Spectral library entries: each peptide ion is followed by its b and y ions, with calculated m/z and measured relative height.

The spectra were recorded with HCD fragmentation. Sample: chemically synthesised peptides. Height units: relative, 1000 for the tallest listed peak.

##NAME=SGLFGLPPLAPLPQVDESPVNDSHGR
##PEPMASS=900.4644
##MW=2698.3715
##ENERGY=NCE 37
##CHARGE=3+
peak_mz  int  assignment
145.061  47  b2
175.119  105  y1
232.140  151  y2
258.145  430  b3
343.154  23  y6++
369.199  128  y3
441.215  221  y8++
456.231  977  y4
462.235  419  b5
484.731  47  y9++
571.258  140  y5
575.319  163  b6
606.766  12  y11++
656.300  93  y12++
672.372  23  b7
685.301  291  y6
720.329  23  y13++
768.856  570  y14++
784.370  105  y7
825.398  47  y15++
873.924  140  y16++
881.422  674  y8
909.442  93  y17++
953.545  23  b10
968.454  430  y9
1014.511  93  y19++
1063.037  1000  y20++
1097.497  453  y10
1163.682  12  b12
1212.524  372  y11
1311.592  221  y12
1439.651  47  y13
1536.704  686  y14
1649.788  47  y15
1746.841  407  y16
1817.878  70  y17
1930.962  35  y18

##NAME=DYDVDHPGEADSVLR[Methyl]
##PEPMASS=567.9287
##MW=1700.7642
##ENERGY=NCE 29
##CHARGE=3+
peak_mz  int  assignment
189.135  80  y1
279.098  140  b2
302.219  30  y2
394.124  70  b3
401.287  30  y3
479.254  140  y9++
488.319  100  y4
547.783  100  y10++
603.346  60  y5
605.297  120  y11++
654.831  210  y12++
674.383  60  y6
712.344  1000  y13++
793.876  30  y14++
803.426  30  y7
860.447  80  y8
957.500  460  y9

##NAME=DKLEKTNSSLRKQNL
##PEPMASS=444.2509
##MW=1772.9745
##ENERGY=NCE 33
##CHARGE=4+
peak_mz  int  assignment
132.102  740  y1
244.129  397  b2
246.145  96  y2
357.213  247  b3
374.203  41  y3
386.245  27  y6++
387.551  41  y10+++
429.761  96  y7++
430.249  219  y11+++
467.600  397  b12+++
473.277  603  y8++
486.256  219  b4
510.286  343  b13+++
510.958  1000  y13+++
530.299  425  y9++
548.301  205  b14+++
553.656  82  y14+++
580.823  630  y10++
614.351  110  b5
644.870  534  y11++
700.896  301  b12++
709.392  370  y12++
765.934  41  y13++
858.516  55  y7
945.548  55  y8
1059.591  41  y9

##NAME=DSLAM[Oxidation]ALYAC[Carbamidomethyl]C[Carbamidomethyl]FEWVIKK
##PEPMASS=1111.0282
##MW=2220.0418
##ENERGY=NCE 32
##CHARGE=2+
peak_mz  int  assignment
147.113  200  y1
203.066  120  b2
275.208  620  y2
316.150  560  b3
387.187  790  b4
388.292  520  y3
487.360  390  y4
534.223  470  b5
605.260  970  b6
673.440  440  y5
718.344  370  b7
752.360  60  y11++
802.482  190  y6
881.407  210  b8
917.938  120  y14++
949.551  110  y7
952.444  150  b9
953.457  200  y15++
1109.581  250  y8
1269.612  530  y9
1340.649  1000  y10
1503.712  800  y11
1616.796  200  y12
1687.833  130  y13

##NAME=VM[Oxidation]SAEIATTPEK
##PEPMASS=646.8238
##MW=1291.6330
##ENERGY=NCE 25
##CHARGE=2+
peak_mz  int  assignment
147.113  20  y1
247.111  610  b2
334.143  120  b3
373.208  290  y3
405.180  80  b4
474.256  120  y4
534.223  80  b5
575.304  110  y5
597.290  250  y11++
646.341  880  y6
718.344  30  b7
759.425  200  y7
819.392  20  b8
888.467  240  y8
920.439  20  b9
959.504  150  y9
1046.536  1000  y10
1193.572  30  y11

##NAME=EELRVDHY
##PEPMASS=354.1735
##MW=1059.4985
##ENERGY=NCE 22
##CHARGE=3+
peak_mz  int  assignment
182.081  60  y1
319.140  30  y2
345.172  1000  y5++
401.714  460  y6++
434.167  70  y3
466.235  100  y7++
533.235  100  y4

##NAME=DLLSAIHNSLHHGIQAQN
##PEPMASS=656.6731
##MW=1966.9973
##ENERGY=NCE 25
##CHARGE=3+
peak_mz  int  assignment
133.061  650  y1
229.118  500  b2
261.119  120  y2
332.156  70  y3
342.202  130  b3
429.234  40  b4
460.215  30  y4
476.248  10  b9++
500.271  20  b5
601.320  30  b11++
669.849  40  b12++
678.332  60  y12++
698.360  50  b13++
734.874  70  y13++
750.414  10  b7
754.902  140  b14++
767.379  20  y7
770.392  110  y14++
813.908  520  y15++
818.931  460  b15++
854.450  660  b16++
870.450  480  y16++
918.479  1000  b17++

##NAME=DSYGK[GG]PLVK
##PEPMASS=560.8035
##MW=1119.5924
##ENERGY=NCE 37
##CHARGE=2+
peak_mz  int  assignment
147.113  190  y1
203.066  100  b2
246.181  230  y2
349.732  20  y5++
359.265  50  y3
366.130  10  b3
378.242  20  y6++
423.151  20  b4
456.318  1000  y4
459.774  50  y7++
665.289  10  b5
698.456  130  y5
755.477  370  y6
918.541  90  y7

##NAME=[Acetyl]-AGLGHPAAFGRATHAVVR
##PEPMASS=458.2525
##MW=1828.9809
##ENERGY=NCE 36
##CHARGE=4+
peak_mz  int  assignment
171.076  10  b2
175.119  90  y1
274.187  30  y2
284.160  20  b3
373.256  30  y3
444.293  50  y4
451.590  60  y13+++
478.241  20  b5
483.783  20  y9++
497.276  10  y14+++
557.317  30  y10++
572.985  30  y17+++
581.352  20  y5
592.836  120  y11++
628.355  160  y12++
676.881  1000  y13++
753.437  30  y7
773.921  50  y15++

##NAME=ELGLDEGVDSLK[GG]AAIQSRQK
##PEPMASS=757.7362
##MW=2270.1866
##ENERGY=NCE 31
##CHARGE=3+
peak_mz  int  assignment
147.113  30  y1
216.140  40  y3++
243.134  120  b2
275.171  20  y2
300.155  140  b3
431.272  30  y3
518.305  120  y4
528.266  20  b5
572.333  70  y9++
628.875  30  y10++
646.363  240  y5
672.391  200  y11++
729.905  320  y12++
759.447  150  y6
779.439  140  y13++
807.950  720  y14++
830.484  230  y7
872.471  460  y15++
877.452  20  b16++
901.521  330  y8
920.968  120  b17++
929.984  1000  y16++
986.527  160  y17++
1015.037  680  y18++
1071.579  20  y19++
1128.542  20  b11
1143.659  150  y9
1256.743  30  y10
1343.775  70  y11
1458.802  60  y12